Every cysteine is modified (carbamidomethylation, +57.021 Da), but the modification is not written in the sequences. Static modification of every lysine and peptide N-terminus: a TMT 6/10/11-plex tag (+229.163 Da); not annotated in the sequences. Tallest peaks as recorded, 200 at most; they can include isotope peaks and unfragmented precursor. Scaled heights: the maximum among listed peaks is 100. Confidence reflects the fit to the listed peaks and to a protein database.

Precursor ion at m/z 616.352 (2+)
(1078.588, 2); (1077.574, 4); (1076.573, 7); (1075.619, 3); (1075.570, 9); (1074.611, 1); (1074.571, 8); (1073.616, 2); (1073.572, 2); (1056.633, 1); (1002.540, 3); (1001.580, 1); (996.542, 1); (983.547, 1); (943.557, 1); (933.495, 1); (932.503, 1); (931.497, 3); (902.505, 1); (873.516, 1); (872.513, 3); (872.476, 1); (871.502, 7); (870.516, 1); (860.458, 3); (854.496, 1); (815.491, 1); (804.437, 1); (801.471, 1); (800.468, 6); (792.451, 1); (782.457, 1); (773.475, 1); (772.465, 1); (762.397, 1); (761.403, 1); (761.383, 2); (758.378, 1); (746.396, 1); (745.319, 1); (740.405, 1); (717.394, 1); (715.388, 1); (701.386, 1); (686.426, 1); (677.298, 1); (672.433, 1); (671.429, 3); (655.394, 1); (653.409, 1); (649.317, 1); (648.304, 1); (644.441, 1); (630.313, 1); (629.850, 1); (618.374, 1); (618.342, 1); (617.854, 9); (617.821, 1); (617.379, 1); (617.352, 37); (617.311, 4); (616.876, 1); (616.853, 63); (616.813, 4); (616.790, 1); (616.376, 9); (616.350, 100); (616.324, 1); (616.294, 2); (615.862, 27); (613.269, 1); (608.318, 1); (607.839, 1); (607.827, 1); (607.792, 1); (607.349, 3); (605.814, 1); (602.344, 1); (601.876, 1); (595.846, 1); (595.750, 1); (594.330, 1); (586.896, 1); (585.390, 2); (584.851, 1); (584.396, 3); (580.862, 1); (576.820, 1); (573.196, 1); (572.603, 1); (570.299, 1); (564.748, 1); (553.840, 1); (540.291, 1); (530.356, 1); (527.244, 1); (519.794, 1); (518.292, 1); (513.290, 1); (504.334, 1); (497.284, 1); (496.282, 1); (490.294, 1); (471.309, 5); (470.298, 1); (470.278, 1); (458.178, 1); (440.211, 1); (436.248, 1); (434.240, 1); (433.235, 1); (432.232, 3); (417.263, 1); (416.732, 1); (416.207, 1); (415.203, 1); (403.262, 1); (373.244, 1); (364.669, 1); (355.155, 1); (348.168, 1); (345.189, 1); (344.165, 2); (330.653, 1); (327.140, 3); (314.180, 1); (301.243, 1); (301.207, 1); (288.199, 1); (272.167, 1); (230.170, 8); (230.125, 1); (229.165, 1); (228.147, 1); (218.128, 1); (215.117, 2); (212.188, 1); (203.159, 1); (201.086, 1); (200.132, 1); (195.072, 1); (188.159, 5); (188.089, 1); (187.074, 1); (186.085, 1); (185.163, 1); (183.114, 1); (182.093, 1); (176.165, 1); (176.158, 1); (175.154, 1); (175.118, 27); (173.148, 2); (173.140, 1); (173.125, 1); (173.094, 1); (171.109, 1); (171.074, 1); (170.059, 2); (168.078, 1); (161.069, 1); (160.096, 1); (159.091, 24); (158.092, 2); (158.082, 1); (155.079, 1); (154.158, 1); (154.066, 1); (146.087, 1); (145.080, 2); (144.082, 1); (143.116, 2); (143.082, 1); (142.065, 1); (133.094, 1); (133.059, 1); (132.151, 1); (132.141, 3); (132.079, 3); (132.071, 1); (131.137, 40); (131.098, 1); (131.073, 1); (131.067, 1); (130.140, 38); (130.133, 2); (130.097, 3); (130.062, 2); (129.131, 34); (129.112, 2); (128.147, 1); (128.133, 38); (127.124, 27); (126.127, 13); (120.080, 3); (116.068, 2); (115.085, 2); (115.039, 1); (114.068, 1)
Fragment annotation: 616.35 [prec 2+], 131.14 [reporter], 128.13 [reporter], 130.14 [reporter], 129.13 [reporter], 175.12 [y1], 127.12 [reporter], 159.09 [imm W], 126.13 [reporter], 230.17 [whole tag], 871.50 [b7], 800.47 [b6], 471.31 [b3], 584.40 [b4], 432.23 [y3], 872.51 [b7 M+1], 607.35 [prec-H2O 2+], 132.14 [reporter M+1], 671.43 [b5], 860.46 [y7], 931.50 [y8], 130.13 [reporter], 158.09 [y1-NH3], 761.38 [y6], 129.11 [imm R], 344.17 [y2-NH3], 782.46 [b6-H2O], 653.41 [b5-H2O], 433.24 [y3 M+1], 801.47 [b6 M+1], 301.21 [b1], 932.50 [y8 M+1], 873.52 [b7 M+2], 648.30 [y5], 160.10 [imm W M+1], 672.43 [b5 M+1], 607.84 [prec-NH3 2+], 201.09 [int EA], 434.24 [y3 M+2], 415.20 [y3-NH3]
Candidates:
* AAVLSEAWR - 0.99
Modifications: only the fixed ones; Monoisotopic mass: 1230.6924 Da; Share of listed intensity explained: 55%; Cleavages seen: 8 of 8; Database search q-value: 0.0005

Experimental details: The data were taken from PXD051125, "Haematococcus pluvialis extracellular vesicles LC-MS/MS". The study profiles the proteins of extracellular vesicles isolated from the culture medium of the microalga Haematococcus pluvialis at three growth stages (green vegetative motile, green nonmotile, red nonmotile cyst), grown under high light and sodium acetate stress. Two biological replicates per stage were TMT-labelled, pooled, and fractionated by HPLC before LC-MS/MS. Conditions of this sample: organism: Haematococcus pluvialis; material: extracellular vesicles from culture medium; treatment: high light (350 µmol/m2/s) and sodium acetate (45 mM) stress; extract: exosome protein extraction kit, tryptic peptides; method: TMT labelling, HPLC fractionation, LC-MS/MS. Digestion protease: trypsin.